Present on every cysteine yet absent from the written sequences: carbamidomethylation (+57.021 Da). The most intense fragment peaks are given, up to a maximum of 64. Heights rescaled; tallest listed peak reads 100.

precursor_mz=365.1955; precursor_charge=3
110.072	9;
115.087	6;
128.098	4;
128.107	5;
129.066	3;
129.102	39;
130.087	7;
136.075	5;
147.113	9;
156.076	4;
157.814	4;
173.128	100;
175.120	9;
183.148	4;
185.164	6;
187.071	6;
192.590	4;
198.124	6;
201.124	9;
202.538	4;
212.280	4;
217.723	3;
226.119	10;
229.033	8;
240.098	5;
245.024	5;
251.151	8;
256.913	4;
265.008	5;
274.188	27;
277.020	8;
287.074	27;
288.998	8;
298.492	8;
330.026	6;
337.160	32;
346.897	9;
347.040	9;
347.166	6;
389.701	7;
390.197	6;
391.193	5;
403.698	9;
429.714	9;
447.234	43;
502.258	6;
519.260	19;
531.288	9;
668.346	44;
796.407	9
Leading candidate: TVPQHQEVR
Est. probability: 99%
Modifications: none
Mass error: -2.7 ppm
Protein: HCLS1-binding protein 3 (HS1BP3, Q53T59)
Position in protein: 23-31
Neutral mass: 1092.565 Da
Order not shown by the fragments: T1-V2, Q6-E7
Identified fragments: 110.072 = H immonium; 173.128 = a2; 175.120 = y1; 198.124 = internal-PQ-CO; 201.124 = b2; 226.119 = internal-PQ; 274.188 = y2; 298.492 = y7^3; 389.701 = y6-H2O^2; 390.197 = y6-NH3^2; 447.234 = y7^2; 531.288 = y4; 668.346 = y5; 796.407 = y6

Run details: Source species: Homo sapiens. The data were collected using HCD fragmentation.